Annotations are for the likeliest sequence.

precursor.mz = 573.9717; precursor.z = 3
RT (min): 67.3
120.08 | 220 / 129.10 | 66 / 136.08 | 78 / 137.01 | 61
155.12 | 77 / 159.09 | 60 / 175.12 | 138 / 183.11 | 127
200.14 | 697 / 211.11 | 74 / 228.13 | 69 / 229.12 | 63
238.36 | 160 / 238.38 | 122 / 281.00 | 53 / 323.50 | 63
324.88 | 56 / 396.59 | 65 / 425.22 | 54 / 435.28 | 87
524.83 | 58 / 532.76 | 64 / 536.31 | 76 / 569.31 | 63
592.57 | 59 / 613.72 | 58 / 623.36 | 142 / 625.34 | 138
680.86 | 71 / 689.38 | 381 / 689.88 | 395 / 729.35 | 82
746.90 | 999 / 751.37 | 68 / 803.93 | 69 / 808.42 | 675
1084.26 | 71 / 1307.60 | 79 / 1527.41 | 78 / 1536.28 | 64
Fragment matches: {"120.08": "immonium F", "175.12": "y1", "200.14": "a2", "211.11": "b2-NH3", "228.13": "b2", "229.12": "int LD", "435.28": "y3", "536.31": "y4", "623.36": "y5", "625.34": "y10 2+", "680.86": "y11-NH3 2+", "689.38": "y11 2+", "689.88": "y11 2+ isotope", "746.90": "y12 2+"}
Best match: NLDQLRDELSTFIR
Match confidence: very high, 99%
Chemical formula: C74H122N22O25
Calculated mass: 1718.8951 Da
Intensity explained: 58%
Source protein: Apolipoprotein A-V (Apoa5, Q9QUH3)
Order not fixed by the main ion series: N1-L2, L5-L9, F12-I13

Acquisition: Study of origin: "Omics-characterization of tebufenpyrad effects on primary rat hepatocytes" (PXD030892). This sample is of Rattus norvegicus origin. Sample conditions: treatment: vehicle (DMSO); dose: 0 µM (1% DMSO); time: 24 h. Proteolysis: trypsin. Measurements were performed with Q Exactive as the instrument.